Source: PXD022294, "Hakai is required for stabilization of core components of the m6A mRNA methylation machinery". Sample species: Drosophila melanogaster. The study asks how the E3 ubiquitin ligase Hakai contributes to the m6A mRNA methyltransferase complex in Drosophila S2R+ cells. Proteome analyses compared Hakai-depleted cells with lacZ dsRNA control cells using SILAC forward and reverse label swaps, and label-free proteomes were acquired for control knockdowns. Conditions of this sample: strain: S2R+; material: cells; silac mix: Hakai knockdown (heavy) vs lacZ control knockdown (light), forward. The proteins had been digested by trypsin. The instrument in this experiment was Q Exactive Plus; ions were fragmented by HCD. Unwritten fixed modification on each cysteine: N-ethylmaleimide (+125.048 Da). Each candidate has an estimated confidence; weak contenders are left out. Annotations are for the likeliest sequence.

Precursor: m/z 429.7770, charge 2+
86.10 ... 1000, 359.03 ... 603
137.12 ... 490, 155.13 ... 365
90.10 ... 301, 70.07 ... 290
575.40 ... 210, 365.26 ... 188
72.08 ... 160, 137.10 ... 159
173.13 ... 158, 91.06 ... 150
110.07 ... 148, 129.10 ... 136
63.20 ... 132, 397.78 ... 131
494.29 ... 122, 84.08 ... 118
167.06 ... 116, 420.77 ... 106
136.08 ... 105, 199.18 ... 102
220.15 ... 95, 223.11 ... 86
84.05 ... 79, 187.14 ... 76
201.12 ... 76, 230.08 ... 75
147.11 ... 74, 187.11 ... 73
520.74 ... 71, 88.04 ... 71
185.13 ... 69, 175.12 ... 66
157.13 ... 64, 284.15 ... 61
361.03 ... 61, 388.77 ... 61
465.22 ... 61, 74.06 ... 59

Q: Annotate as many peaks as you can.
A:
y1 +K[Label:13C(6)15N(2)]	155.13
y3 +PL	365.26
y5 +PL	575.40
b2 +K[Label:13C(6)15N(2)]M[Oxidation]	284.15
b4 +PL	494.29
y1-H2O	137.12
b2-CH4SO	220.15
prec-CH4SO(2+)	397.78
imm(P)	70.07
imm(L/I)	86.10

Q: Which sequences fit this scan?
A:
1. K[Label:13C(6)15N(2)]M[Oxidation]PLPLK[Label:13C(6)15N(2)] - 0.90

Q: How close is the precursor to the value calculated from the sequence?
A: +1.7 ppm, based on a calculated m/z of 429.7762.

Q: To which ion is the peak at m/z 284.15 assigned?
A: The peak at m/z 284.15 comes from b2, that is, the first 2 residues (KM), charge 1+.

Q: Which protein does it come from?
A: Phenylalanine--tRNA ligase beta subunit (beta-PheRS, Q9VCA5), residues 465 to 471.

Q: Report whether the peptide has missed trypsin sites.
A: No.